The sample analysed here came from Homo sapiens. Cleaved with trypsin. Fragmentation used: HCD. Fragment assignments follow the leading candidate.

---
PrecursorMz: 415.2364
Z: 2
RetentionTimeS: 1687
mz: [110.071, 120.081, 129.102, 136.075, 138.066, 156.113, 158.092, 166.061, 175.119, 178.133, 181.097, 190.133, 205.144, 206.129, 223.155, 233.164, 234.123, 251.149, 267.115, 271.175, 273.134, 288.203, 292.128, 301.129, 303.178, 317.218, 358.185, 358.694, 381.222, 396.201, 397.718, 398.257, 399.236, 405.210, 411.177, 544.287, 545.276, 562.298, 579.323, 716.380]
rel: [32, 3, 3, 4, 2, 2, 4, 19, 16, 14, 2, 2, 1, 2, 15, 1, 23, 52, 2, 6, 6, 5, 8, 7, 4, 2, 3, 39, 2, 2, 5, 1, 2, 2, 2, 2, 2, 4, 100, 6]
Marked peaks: 579.323 -> y4+, 251.149 -> b2+, 358.694 -> y5++, 110.071 -> immonium H, 175.119 -> y1+, 223.155 -> a2+, 292.128 -> int. YQ, 301.129 -> int. HY, 716.380 -> y5+, 271.175 -> y2-NH3+, 273.134 -> int. HY-CO, 288.203 -> y2+, 562.298 -> y4-NH3+, 136.075 -> immonium Y, 158.092 -> y1-NH3+, 399.236 -> y3-NH3+, 396.201 -> b3-H2O+, 405.210 -> int. YQL
Best match: LHYQLR [good, 95%]
Formula: C38H60N12O9
Error: -2.9 ppm
Protein: Golgi phosphoprotein 3 (GOLPH3, Q9H4A6)
Residues: 166-171
Protein's organism: Homo sapiens
Precursor neutral mass: 828.458 Da